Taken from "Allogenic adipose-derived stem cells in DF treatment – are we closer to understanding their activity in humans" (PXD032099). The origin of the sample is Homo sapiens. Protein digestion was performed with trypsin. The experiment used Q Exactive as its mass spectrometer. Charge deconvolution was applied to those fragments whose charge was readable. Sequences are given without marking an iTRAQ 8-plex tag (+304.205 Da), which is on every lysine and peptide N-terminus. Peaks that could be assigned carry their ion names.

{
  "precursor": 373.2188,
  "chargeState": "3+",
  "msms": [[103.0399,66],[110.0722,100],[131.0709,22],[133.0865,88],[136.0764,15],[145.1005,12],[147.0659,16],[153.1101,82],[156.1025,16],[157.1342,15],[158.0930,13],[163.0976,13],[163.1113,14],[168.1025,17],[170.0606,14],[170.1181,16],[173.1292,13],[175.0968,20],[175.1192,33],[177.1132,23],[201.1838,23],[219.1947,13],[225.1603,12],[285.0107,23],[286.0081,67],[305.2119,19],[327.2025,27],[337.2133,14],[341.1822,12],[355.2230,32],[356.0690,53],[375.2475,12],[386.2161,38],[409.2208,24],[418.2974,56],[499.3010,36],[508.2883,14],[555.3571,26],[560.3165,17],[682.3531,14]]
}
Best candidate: unknown
Observed mass: 1116.635 Da